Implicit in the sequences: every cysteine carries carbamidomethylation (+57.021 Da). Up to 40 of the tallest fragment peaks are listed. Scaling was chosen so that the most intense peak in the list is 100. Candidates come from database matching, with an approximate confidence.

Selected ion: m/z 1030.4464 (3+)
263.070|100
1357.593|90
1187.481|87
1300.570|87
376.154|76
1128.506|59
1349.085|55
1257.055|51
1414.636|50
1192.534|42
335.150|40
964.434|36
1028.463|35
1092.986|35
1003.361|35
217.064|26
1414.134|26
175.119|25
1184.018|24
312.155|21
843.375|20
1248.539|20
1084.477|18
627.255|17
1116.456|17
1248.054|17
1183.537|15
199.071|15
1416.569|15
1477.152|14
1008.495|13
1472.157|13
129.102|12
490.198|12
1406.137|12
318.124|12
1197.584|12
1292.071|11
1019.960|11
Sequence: M[+15.9949]DLNSEQAEQLERINDALSCEYECR 0.99
Formula: C123H197N37O50S3
Explained intensity: 89%
Bond coverage: 15 of 24
From protein: Protein FAM98B (FAM98B, Q52LJ0)
Location: 197-221
Species: Homo sapiens
Measured neutral mass: 3088.317 Da
Peak annotations: y1 175.119, y2 335.150, y4 627.255, y7 1003.361, y9 1187.481, y13++ 843.375, y15++ 964.434, y16++ 1028.463, y17++ 1092.986, y18++ 1128.506, y19++ 1192.534, y20++ 1257.055, y21++ 1300.570, y22++ 1357.593, y23++ 1414.134, b2 263.070, b3 376.154, b4 490.198, y2-NH3 318.124, y16-NH3++ 1019.960, y17-NH3++ 1084.477, y19-H2O++ 1183.537, y19-NH3++ 1184.018, y20-H2O++ 1248.054, y20-NH3++ 1248.539, y22-NH3++ 1349.085, b2-CH4SO 199.071, b3-CH4SO 312.155, y23++ isotope 1414.636

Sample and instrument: The sample was prepared from Homo sapiens. Sample conditions: clinical group: histologically normal; time: fetal; material: ovary; extract: basic reversed-phase peptide fractionation; method: basic reversed-phase fractionation, LTQ Orbitrap Elite; fraction: 06. The sample was digested using trypsin. The peptide ions were fragmented by HCD.